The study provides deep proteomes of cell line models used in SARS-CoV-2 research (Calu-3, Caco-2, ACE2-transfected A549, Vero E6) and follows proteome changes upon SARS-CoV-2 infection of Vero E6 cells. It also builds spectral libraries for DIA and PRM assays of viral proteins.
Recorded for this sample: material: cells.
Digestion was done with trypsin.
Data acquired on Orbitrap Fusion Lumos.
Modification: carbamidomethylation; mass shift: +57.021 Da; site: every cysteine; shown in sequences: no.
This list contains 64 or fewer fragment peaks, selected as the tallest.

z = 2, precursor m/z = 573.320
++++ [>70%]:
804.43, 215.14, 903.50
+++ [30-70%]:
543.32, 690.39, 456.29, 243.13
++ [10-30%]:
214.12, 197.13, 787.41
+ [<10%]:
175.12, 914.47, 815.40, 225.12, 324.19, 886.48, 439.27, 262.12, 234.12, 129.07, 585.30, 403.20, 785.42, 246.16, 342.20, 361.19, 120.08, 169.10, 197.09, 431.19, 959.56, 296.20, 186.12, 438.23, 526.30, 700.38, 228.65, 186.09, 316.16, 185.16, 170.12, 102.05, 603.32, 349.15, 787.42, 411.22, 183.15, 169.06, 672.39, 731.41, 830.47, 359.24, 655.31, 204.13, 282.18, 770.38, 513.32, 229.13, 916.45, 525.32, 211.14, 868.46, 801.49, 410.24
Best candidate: EIVNFSPIAR [99%]
Monoisotopic mass: 1144.6241 Da
Matched intensity: 84%
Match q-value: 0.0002
Stretches of unproven order: E1-I2
Annotated peaks:
* 804.43 = y7
* 215.14 = a2
* 903.50 = y8
* 543.32 = y5
* 690.39 = y6
* 456.29 = y4
* 243.13 = b2
* 214.12 = int VN
* 175.12 = y1
* 225.12 = b2-H2O
* 324.19 = b3-H2O
* 886.48 = y8-NH3
* 439.27 = y4-NH3
* 262.12 = int NF
* 234.12 = int NF-CO
* 585.30 = b5-H2O
* 246.16 = y2
* 342.20 = b3
* 361.19 = int VNF
* 120.08 = Imm-F
* 186.12 = int VN-CO
* 438.23 = b4-H2O
* 526.30 = y5-NH3
* 102.05 = a1
* 603.32 = b5
* 349.15 = int NFS
* 183.15 = int PI-CO
* 672.39 = y6-H2O
* 359.24 = y3
* 282.18 = int PIA
* 229.13 = y2-NH3
* 525.32 = y5-H2O
* 211.14 = int PI